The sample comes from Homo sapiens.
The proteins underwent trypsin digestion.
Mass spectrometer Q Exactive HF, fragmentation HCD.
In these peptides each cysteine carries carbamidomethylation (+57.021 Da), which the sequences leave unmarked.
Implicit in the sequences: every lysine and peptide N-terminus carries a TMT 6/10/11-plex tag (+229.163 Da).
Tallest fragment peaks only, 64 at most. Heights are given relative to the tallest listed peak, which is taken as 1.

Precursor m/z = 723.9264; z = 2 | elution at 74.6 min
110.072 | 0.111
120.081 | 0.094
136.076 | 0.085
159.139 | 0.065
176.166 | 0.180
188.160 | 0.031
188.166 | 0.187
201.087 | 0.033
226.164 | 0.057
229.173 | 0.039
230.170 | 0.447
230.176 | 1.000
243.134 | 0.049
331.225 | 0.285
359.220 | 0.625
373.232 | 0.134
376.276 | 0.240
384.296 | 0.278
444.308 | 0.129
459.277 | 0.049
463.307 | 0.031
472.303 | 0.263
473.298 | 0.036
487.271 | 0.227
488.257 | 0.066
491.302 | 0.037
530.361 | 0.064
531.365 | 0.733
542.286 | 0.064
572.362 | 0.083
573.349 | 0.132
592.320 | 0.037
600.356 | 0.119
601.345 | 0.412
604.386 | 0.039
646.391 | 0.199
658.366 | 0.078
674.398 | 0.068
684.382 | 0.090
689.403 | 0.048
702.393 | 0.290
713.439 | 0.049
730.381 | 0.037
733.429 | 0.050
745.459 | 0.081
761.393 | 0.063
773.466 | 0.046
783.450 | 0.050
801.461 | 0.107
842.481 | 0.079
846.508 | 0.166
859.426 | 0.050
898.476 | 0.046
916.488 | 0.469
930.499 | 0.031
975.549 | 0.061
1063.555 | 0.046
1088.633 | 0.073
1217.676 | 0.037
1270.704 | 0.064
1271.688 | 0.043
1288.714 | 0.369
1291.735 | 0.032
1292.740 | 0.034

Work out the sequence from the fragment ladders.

The precursor's neutral mass is 1445.838 Da, given m/z 723.9264 and charge 2+.

y series, read from the C-terminus, starting from water plus a proton (19.018):
y1 376.276: +357.258 = K(+229.16)
y ion 846.508: +470.232 = an unread stretch
y ion 1088.633: +242.125 = tentatively E + L/I, order unknown
MH+ minus the last y ion: 358.21 = E with the terminal +229.16

The b series goes from the N-terminus, and its starting value is a proton (1.007):
b1 359.220: +358.213 = E with the terminal +229.16
b2 488.257: +129.037 = E
b3 601.345: +113.088 = L/I
b4 730.381: +129.036 = E
b5 859.426: +129.045 = E
From the final b ion to the whole peptide (MH+ minus water): 569.41 = an unread stretch

Between the cleavages of b 859.426 and y 376.276, by the precursor mass: 212.15 = tentatively L/I + V, order unknown

Together the steps give EELEE<212.15>K, with each open stretch written as its mass. Leu and Ile weigh the same, so both are written L.

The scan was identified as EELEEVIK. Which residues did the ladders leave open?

VI weighs 212.152, for the gap of 212.15.
Calculated mass 1445.838 Da; observed 1445.838 Da.

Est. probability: 98%
Labelled peaks:
m/z 376.28: y(1)
m/z 846.51: y(5)
m/z 1088.63: y(7)
m/z 359.22: b(1)
m/z 488.26: b(2)
m/z 601.35: b(3)
m/z 730.38: b(4)
m/z 859.43: b(5)
m/z 573.35: a(3)
m/z 230.17: cleaved tag
Likely co-fragmented peptide: EQIIELDK [z=2] - b(2) 487.27, y(2) 491.30, b(3) 600.36, y(3) 604.39, b(4) 713.44, y(4) 733.43, b(5) 842.48